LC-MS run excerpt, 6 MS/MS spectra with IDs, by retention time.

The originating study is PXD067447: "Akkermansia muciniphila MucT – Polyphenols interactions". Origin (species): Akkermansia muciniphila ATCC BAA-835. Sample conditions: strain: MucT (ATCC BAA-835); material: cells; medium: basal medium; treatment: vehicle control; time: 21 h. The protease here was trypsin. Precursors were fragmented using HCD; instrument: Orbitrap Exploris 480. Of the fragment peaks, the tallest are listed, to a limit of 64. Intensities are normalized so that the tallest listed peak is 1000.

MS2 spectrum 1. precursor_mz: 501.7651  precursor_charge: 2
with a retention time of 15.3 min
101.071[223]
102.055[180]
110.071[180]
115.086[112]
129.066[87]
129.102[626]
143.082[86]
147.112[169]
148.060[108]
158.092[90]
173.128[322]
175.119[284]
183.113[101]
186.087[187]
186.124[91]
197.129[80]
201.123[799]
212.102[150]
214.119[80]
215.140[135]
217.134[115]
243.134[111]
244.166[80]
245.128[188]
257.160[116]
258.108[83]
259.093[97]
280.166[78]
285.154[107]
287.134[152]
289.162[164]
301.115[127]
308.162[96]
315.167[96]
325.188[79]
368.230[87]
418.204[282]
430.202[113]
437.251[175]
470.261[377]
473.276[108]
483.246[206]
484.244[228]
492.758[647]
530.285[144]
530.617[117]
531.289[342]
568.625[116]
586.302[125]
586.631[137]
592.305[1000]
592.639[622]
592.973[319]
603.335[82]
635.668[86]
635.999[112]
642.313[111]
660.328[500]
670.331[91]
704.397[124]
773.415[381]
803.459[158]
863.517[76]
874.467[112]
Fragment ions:
| m/z | ion |
|---|---|
| 175.119 | y(1)+ |
| 289.162 | y(3)+ |
| 418.204 | y(4)+ |
| 531.289 | y(5)+ |
| 660.328 | y(6)+ |
| 773.415 | y(7)+ |
| 874.467 | y(8)+ |
| 158.092 | y(1)-NH3+ |
| 642.313 | y(6)-H2O+ |
| 212.102 | b(2)-H2O+ |
| 325.188 | b(3)-H2O+ |
| 101.071 | a(1)+ |
| 492.758 | precursor-H2O++ |
| 102.055 | immonium E |
Proposed peptide: QTIEIEGGR
Estimated confidence: 0.99

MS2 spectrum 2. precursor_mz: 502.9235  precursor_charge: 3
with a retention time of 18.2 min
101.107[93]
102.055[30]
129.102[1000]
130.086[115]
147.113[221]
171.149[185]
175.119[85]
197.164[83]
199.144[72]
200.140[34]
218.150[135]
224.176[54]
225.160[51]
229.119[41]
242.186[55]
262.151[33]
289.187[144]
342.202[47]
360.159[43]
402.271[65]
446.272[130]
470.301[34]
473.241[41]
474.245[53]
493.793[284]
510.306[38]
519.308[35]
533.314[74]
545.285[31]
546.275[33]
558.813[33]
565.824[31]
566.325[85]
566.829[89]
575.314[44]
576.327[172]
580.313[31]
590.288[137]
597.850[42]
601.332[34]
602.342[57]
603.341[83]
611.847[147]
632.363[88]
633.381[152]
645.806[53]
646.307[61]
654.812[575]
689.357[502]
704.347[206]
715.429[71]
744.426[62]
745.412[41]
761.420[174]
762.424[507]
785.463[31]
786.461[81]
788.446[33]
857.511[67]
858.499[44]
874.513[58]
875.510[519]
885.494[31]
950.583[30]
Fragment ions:
| m/z | ion |
|---|---|
| 175.119 | y(1)+ |
| 580.313 | y(4)+ |
| 590.288 | y(10)++ |
| 654.812 | y(11)++ |
| 704.347 | y(12)++ |
| 199.144 | b(2)+ |
| 645.806 | y(11)-H2O++ |
| 171.149 | a(2)+ |
| 102.055 | immonium E |
| 646.307 | y(11)-H2O++ iso1 |
Proposed peptide: VVEAGRDAEELYR
Estimated confidence: 0.90
Likely also present: KLEVMIAAK, 2+, precursor 501.80. Ions: y(1)+ 147.113, y(2)+ 218.150, b(2)+ 242.186, y(3)+ 289.187, y(4)+ 402.271, y(5)+ 533.314, y(7)+ 761.420, b(7)+ 785.463

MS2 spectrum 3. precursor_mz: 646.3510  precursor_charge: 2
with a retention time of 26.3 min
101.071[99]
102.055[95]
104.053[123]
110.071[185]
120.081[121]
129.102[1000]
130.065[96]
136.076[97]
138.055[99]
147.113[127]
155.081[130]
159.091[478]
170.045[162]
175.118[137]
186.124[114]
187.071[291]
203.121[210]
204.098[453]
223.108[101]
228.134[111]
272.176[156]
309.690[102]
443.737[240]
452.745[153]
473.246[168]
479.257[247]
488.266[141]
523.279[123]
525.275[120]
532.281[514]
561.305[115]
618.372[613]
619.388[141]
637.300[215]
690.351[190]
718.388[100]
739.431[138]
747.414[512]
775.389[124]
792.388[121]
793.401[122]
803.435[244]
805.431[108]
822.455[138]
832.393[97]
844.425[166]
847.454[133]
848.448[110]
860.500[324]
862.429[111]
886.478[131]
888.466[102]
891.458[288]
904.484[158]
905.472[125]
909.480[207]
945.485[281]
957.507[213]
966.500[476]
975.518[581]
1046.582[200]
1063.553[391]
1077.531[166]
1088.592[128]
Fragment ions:
| m/z | ion |
|---|---|
| 204.098 | y(2)+ |
| 561.305 | b(5)+ |
| 690.351 | b(6)+ |
| 803.435 | b(7)+ |
| 904.484 | b(8)+ |
| 452.745 | b(8)++ |
| 975.518 | b(9)+ |
| 488.266 | b(9)++ |
| 1088.592 | b(10)+ |
| 187.071 | y(2)-NH3+ |
| 155.081 | b(2)-CH4SO+ |
| 739.431 | b(7)-CH4SO+ |
| 886.478 | b(8)-H2O+ |
| 443.737 | b(8)-H2O++ |
| 957.507 | b(9)-H2O+ |
| 479.257 | b(9)-H2O++ |
| 102.055 | immonium E |
| 104.053 | immonium M |
Proposed peptide: AM[Oxidation]TKLEITAINA
Estimated confidence: 0.99
Likely also present: KFKDGDTVWIEPFRAK, 3+, precursor 646.35. Ions: y(1)+ 147.113, y(5)+ 618.372, y(6)+ 747.414, b(7)+ 792.388, y(7)+ 860.500, b(8)+ 891.458, y(8)+ 1046.582

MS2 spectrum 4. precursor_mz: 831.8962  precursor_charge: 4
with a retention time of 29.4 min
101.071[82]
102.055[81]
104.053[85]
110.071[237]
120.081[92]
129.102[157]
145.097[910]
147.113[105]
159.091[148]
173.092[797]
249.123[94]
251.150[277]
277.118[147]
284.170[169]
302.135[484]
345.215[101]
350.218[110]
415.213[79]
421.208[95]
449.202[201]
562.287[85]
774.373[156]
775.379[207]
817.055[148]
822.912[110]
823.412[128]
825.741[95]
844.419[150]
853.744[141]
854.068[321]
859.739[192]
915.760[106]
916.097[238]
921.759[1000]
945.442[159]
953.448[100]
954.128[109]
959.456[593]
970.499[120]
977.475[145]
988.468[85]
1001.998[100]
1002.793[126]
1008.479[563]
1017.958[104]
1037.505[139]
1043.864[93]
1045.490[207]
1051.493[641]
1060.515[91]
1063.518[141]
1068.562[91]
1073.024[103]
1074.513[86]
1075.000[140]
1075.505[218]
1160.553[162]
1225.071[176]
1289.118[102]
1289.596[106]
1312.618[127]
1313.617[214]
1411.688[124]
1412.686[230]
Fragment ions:
| m/z | ion |
|---|---|
| 147.113 | y(1)+ |
| 284.170 | y(2)+ |
| 415.213 | y(3)+ |
| 988.468 | y(8)+ |
| 844.419 | y(14)++ |
| 977.475 | y(16)++ |
| 1063.518 | y(18)++ |
| 1160.553 | y(20)++ |
| 1225.071 | y(21)++ |
| 817.055 | y(21)+++ |
| 1289.118 | y(22)++ |
| 859.739 | y(22)+++ |
| 921.759 | y(23)+++ |
| 959.456 | y(24)+++ |
| 1008.479 | y(25)+++ |
| 1051.493 | y(26)+++ |
| 173.092 | b(2)+ |
| 302.135 | b(3)+ |
| 449.202 | b(4)+ |
| 562.287 | b(5)+ |
| 129.102 | y(1)-H2O+ |
| 421.208 | y(7)-H2O++ |
| 1412.686 | y(12)-H2O+ |
| 1289.596 | b(22)-NH3++ |
| 145.097 | a(2)+ |
| 249.123 | int. EF-CO |
| 277.118 | int. EF |
| 101.071 | immonium Q |
| 102.055 | immonium E |
| 104.053 | immonium M |
| 110.071 | immonium H |
| 120.081 | immonium F |
| 159.091 | immonium W |
Proposed peptide: TAEFLWQEGHTAHETREEAIEETLTMHK
Estimated confidence: 0.99

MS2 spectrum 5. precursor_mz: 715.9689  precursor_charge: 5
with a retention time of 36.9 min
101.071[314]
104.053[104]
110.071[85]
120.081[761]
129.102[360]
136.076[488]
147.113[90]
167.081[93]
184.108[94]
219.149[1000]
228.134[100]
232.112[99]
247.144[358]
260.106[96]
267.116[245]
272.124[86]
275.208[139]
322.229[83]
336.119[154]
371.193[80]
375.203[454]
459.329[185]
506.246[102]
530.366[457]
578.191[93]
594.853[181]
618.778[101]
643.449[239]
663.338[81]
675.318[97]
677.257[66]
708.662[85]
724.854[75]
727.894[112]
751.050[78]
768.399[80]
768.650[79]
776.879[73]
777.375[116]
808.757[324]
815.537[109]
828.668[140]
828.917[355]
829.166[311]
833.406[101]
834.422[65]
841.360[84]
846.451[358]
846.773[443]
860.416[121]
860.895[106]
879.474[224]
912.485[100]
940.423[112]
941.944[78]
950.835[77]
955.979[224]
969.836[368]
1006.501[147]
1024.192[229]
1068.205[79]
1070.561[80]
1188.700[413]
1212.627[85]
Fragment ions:
| m/z | ion |
|---|---|
| 147.113 | y(1)+ |
| 275.208 | y(2)+ |
| 459.329 | y(4)+ |
| 530.366 | y(5)+ |
| 643.449 | y(6)+ |
| 322.229 | y(6)++ |
| 815.537 | y(8)+ |
| 1188.700 | y(11)+ |
| 594.853 | y(11)++ |
| 955.979 | y(17)++ |
| 1006.501 | y(18)++ |
| 1070.561 | y(19)++ |
| 1212.627 | y(22)++ |
| 808.757 | y(22)+++ |
| 846.451 | y(23)+++ |
| 879.474 | y(24)+++ |
| 912.485 | y(25)+++ |
| 950.835 | y(26)+++ |
| 969.836 | y(27)+++ |
| 1024.192 | y(28)+++ |
| 247.144 | b(2)+ |
| 375.203 | b(3)+ |
| 506.246 | b(4)+ |
| 841.360 | b(7)+ |
| 940.423 | b(8)+ |
| 129.102 | y(1)-H2O+ |
| 219.149 | a(2)+ |
| 228.134 | int. VQ |
| 232.112 | int. QM-CO |
| 260.106 | int. QM |
| 272.124 | int. GDV |
| 336.119 | int. YGD |
| 371.193 | int. GDVV |
| 101.071 | immonium Q |
| 104.053 | immonium M |
| 110.071 | immonium H |
| 120.081 | immonium F |
| 136.076 | immonium Y |
Proposed peptide: FVQMYGDVVLGVQKTPDEDHEPFETAIAAIKK
Estimated confidence: 0.99

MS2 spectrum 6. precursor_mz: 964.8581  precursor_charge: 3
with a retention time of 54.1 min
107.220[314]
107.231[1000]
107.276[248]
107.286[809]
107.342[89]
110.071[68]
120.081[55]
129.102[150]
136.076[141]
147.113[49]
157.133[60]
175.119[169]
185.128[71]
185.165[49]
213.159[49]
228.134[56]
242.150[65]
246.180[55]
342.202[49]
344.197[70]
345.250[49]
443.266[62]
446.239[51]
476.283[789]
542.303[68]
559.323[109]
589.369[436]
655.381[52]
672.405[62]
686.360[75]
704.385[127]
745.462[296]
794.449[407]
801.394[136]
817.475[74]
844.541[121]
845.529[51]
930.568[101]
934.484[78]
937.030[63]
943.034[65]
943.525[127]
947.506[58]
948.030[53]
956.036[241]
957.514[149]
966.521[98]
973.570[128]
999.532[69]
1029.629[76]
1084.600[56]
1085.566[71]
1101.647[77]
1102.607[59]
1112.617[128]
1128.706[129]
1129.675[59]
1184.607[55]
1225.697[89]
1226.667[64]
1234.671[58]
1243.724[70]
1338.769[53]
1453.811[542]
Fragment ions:
| m/z | ion |
|---|---|
| 147.113 | y(1)+ |
| 246.180 | y(2)+ |
| 345.250 | y(3)+ |
| 589.369 | y(5)+ |
| 745.462 | y(7)+ |
| 973.570 | y(9)+ |
| 185.128 | b(2)+ |
| 559.323 | b(5)+ |
| 672.405 | b(6)+ |
| 129.102 | y(1)-H2O+ |
| 1084.600 | y(10)-NH3+ |
| 542.303 | b(5)-NH3+ |
| 655.381 | b(6)-NH3+ |
| 157.133 | a(2)+ |
| 344.197 | int. VPF |
| 443.266 | int. VPFV |
| 120.081 | immonium F |
| 136.076 | immonium Y |
Proposed peptide: ALINFLLNTQTVENGYQEVGVPFVVK
Estimated confidence: 0.90
Likely also present: LVEMGRDVVILLDSLTR, 2+, precursor 965.05. Ions: y(1)+ 175.119, b(2)+ 213.159, b(3)+ 342.202, y(4)+ 476.283, b(6)+ 686.360, b(7)+ 801.394, y(7)+ 817.475, b(9)+ 999.532, y(9)+ 1029.629, b(10)+ 1112.617, b(11)+ 1225.697, y(11)+ 1243.724, b(13)+ 1453.811